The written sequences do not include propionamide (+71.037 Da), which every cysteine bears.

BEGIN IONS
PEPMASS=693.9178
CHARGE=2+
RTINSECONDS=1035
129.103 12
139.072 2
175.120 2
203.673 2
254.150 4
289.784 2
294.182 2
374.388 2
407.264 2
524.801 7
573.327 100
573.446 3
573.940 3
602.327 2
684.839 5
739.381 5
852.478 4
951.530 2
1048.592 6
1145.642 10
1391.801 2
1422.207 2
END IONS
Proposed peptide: IKPPVLHGEQIR
Estimated probability: 99%
PTMs: none; Calculated mass: 1385.8143 Da; Mass error: +4.8 ppm; Share of listed intensity explained: 80%; Bond coverage: 7 of 11; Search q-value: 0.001; Residues the ladder does not order: I1-K2, G8-I11
Fragment matches:
- 175.120: y1
- 602.327: y5
- 739.381: y6
- 852.478: y7
- 951.530: y8
- 1048.592: y9
- 524.801: y9²⁺
- 1145.642: y10
- 573.327: y10²⁺
- 294.182: int PPV
- 407.264: int PPVL

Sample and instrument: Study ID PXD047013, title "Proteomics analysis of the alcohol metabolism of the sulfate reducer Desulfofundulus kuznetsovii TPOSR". The sample analysed here came from Desulfofundulus sp. TPOSR. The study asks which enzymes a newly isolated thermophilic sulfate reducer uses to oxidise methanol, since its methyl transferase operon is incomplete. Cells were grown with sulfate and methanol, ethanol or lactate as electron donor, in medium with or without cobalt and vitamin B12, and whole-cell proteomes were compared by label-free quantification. The sample: strain: TPOSR (DSM 110707); genome: GCF_011393055.1; material: cells; treatment: lactate (20 mM) as electron donor; time: mid-exponential phase. The sample was digested using trypsin. These are HCD spectra acquired on Orbitrap Exploris 480.